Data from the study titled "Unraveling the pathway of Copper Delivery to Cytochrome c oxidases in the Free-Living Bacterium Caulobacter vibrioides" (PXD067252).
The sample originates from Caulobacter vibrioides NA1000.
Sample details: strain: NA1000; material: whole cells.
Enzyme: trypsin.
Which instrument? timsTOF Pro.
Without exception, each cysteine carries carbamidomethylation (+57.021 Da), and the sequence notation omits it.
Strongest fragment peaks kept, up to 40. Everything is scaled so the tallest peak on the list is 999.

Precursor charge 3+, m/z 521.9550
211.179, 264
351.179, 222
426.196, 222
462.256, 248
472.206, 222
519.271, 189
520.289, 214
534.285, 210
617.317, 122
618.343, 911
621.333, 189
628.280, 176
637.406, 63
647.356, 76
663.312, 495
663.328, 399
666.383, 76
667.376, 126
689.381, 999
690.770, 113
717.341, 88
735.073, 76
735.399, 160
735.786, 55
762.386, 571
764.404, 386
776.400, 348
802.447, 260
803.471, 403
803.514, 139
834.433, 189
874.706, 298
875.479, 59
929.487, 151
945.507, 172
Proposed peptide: VNHPSQVLAVGDTVK - very high
Modified residues: none | Molecular formula: C68H114N20O22 | Calculated monoisotopic mass: 1562.8417 Da | Explained intensity: 42% | Bond coverage: 7 of 14 | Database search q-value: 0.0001 | Source protein: 30S ribosomal protein S1 (CCNA_03702, A0A0H3CCW5) | Position in protein: 238-252 | Precursor neutral mass: 1562.843 Da
What each peak is: [(462.256, "y4"), (519.271, "y5"), (618.343, "y6"), (689.381, "y7"), (351.179, "b3"), (663.328, "b6"), (762.386, "b7"), (875.479, "b8"), (929.487, "b9-NH3")]